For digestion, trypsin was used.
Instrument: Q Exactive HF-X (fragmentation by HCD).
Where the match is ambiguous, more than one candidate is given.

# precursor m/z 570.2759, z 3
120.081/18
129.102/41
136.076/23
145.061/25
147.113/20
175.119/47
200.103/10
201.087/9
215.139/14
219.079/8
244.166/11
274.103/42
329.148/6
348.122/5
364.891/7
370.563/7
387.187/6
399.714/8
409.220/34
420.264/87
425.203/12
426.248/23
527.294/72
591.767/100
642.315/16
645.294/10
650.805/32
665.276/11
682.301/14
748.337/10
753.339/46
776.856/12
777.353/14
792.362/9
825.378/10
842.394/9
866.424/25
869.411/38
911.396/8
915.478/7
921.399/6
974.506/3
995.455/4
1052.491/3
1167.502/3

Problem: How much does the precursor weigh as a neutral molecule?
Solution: With 1.00728 as the proton mass, (m/z − 1.00728) × 3 = 1707.806 Da.

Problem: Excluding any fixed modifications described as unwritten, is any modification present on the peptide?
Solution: No, none to report.

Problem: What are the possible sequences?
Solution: RAALDDRYHSDFSR
P(correct): 99%

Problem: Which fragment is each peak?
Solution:
175.119 → y1
409.220 → y3
748.337 → y6
911.396 → y7
591.767 → y9(2+)
776.856 → y13(2+)
527.294 → b5
642.315 → b6
399.714 → b7(2+)
650.805 → b11(2+)
120.081 → immonium F
136.076 → immonium Y
777.353 → y13(2+) 13C

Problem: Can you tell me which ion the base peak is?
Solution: For m/z 591.767, the assignment is y9(2+): the last 9 residues (DRYHSDFSR), charge 2+.

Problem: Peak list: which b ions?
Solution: b5, b6, b7 and b11.

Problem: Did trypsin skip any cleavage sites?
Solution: 2, after R1 and R7.

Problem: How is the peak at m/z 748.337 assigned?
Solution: The signal at m/z 748.337 corresponds to y6, namely the last 6 residues (HSDFSR), charge 1+.